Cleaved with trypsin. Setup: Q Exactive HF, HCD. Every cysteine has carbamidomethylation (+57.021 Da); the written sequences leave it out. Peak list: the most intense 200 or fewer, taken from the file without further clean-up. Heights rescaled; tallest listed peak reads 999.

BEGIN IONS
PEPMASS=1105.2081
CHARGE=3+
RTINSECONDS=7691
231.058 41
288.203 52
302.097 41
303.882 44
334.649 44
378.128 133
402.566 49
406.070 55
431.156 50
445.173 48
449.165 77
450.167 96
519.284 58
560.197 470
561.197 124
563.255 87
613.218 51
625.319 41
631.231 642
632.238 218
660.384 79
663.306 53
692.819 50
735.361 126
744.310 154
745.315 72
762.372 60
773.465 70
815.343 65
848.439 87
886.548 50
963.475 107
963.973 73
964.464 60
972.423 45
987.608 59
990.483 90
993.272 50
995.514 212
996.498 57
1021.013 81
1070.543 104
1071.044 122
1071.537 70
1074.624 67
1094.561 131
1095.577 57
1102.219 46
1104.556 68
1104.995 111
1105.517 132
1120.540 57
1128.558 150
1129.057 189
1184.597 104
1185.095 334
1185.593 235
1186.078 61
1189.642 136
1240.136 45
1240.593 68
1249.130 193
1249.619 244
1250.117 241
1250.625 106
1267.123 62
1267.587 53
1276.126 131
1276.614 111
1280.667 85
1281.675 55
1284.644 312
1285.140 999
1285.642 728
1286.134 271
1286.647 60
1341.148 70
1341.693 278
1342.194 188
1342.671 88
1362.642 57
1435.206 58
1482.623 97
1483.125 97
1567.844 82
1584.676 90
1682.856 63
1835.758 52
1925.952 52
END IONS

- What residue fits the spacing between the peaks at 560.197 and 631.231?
  A difference of 71.034 is observed; it matches alanine (A), residue mass 71.037.

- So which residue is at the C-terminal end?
  That is arginine (R).

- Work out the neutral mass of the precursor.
  It is 3312.602 Da, since (m/z − 1.00728) × 3 gives that value.

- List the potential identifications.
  {"[Gln->pyro-Glu]-QAFDDAVSELDTLNEDSYKDSTLIMQLLR": 0.90}

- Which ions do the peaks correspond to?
  y_2+: 288.203
internal DDA: 302.097
internal FDD: 378.128
b_4+: 445.173
internal AFDD: 449.165
b_5+: 560.197
b_5+ isotope: 561.197
b_6-H2O+: 613.218
b_6+: 631.231
b_6+ isotope: 632.238
y_5+: 660.384
y_6+: 773.465
y_7+: 886.548
y_16++: 963.475
y_16++ isotope: 963.973
y_8+: 987.608
y_18++: 1070.543
y_18++ isotope: 1071.044
y_18++ 2nd isotope: 1071.537
y_9+: 1074.624
y_20++: 1184.597
y_10+: 1189.642
y_21-H2O++: 1240.136
y_21-NH3++: 1240.593
y_21++: 1249.130
y_25++: 1435.206
y_13+: 1567.844
y_14+: 1682.856
y_16+: 1925.952

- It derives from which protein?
  14-3-3 protein SGF14p (SGF14P, Q9M5K7, Glycine max), residues 201 to 229.

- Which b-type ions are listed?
  b4, b5 and b6.